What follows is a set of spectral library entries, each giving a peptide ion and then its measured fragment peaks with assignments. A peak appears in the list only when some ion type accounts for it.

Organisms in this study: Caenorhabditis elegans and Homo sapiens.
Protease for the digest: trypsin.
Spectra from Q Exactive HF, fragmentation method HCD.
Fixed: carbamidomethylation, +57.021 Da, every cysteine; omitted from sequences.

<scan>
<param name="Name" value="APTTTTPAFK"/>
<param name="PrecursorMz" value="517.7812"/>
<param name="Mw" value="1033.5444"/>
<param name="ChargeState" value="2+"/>
<mz_array>74.061 84.081 101.108 120.081 129.103 130.086 141.102 147.113 169.097 270.146 276.172 294.182 316.166 343.198 371.192 462.271 482.265 563.323 664.369 765.416 866.466</mz_array>
<intensity_array>6 22 3 12 73 29 38 100 34 3 3 10 4 54 24 30 13 4 6 17 15</intensity_array>
<assignment>"imm T" "imm K-NH3" "imm K" "imm F" "y1-H2O" "y1-NH3" "a2" "y1" "b2" "b3" "y2-H2O" "y2" "int(PAF)" "a4" "b4" "y4" "y9++" "y5" "y6" "y7" "y8"</assignment>
</scan>
Posterior probability: 99%

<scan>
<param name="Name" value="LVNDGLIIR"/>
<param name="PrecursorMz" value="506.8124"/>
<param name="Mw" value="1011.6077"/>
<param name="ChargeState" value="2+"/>
<mz_array>72.081 86.097 87.056 88.040 158.093 175.119 185.165 202.083 213.160 214.117 227.175 230.077 271.177 284.197 286.139 287.099 288.203 384.260 399.225 400.185 401.286 514.368 571.393 686.418 783.436 800.463 899.528</mz_array>
<intensity_array>28 81 3 2 1 17 100 2 20 2 2 5 3 3 2 6 5 2 1 6 9 4 42 14 8 69 10</intensity_array>
<assignment>"imm V" "imm L/I" "imm N" "imm D" "y1-NH3" "y1" "a2" "int(ND-CO)" "b2" "int(VN)" "int(LI)" "int(ND)" "y2-NH3" "int(GLI)" "int(DGL)" "int(NDG)" "y2" "y3-NH3" "int(DGLI)" "int(NDGL)" "y3" "y4" "y5" "y6" "y7-NH3" "y7" "y8"</assignment>
</scan>
Posterior probability: 99%

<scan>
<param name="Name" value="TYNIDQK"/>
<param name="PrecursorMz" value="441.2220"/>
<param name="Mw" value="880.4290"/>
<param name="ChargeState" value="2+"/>
<mz_array>74.061 84.045 84.081 86.097 87.056 88.040 101.071 129.102 130.086 136.076 147.113 200.139 216.097 228.134 237.123 244.093 247.108 257.161 258.144 265.118 275.171 278.114 343.162 373.172 390.198 503.285 600.299 617.325 780.385</mz_array>
<intensity_array>17 8 18 14 6 4 14 24 9 35 17 13 2 10 100 4 3 11 22 8 16 5 5 3 14 5 4 16 2</intensity_array>
<assignment>"a1" "imm Q-NH3" "imm K-NH3" "imm L/I" "imm N" "imm D" "imm Q" "y1-H2O" "y1-NH3" "imm Y" "y1" "int(NI-CO)" "int(DQ-CO)" "int(NI)" "a2" "int(DQ)" "b2-H2O" "y2-H2O" "y2-NH3" "b2" "y2" "int(YN)" "int(NID)" "y3-NH3" "y3" "y4" "y5-NH3" "y5" "y6"</assignment>
</scan>
Posterior probability: 99%

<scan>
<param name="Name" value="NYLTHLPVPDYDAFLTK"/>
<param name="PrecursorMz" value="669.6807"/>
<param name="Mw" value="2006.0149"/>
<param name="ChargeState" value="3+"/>
<mz_array>147.113 248.160 250.119 278.114 334.139 334.186 350.134 352.198 361.247 376.149 465.283 491.177 508.316 535.265 562.215 579.350 611.291 629.302 694.373 714.392 725.366 742.389 857.440 938.513 972.469 1069.521 1265.640</mz_array>
<intensity_array>30 39 100 23 18 15 17 76 18 20 25 39 20 44 24 32 20 30 19 19 25 74 40 18 42 70 25</intensity_array>
<assignment>"y1" "y2" "a2" "b2" "int(DAF)" "int(LTH-H2O)" "int(YDA)" "int(LTH)" "y3" "int(PDY)" "int(LTHL)" "int(PDYD)" "y4" "y9++" "int(PDYDA)" "y5" "b5-H2O" "b5" "y6" "a6" "b6-NH3" "b6" "y7" "b8" "y8" "y9" "y11"</assignment>
</scan>
Posterior probability: 99%

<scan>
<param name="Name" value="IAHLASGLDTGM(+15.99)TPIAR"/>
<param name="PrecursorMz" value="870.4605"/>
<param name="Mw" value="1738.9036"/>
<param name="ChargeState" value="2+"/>
<mz_array>157.108 175.119 304.177 322.187 393.224 407.276 435.271 456.293 506.311 593.337 746.401 778.396 798.450 862.438 1083.584 1170.612 1234.608 1241.651 1305.641 1418.728</mz_array>
<intensity_array>6 23 12 100 9 11 20 10 13 6 11 14 12 7 14 23 18 34 29 13</intensity_array>
<assignment>"y1-H2O" "y1" "b3-H2O" "b3" "int(AHLA)" "a4" "b4" "y4" "b5" "b6" "y15-CH4SO++" "y15++" "y8-CH4SO" "y8" "y11-CH4SO" "y12-CH4SO" "y12" "y13-CH4SO" "y13" "y14"</assignment>
</scan>
Posterior probability: 99%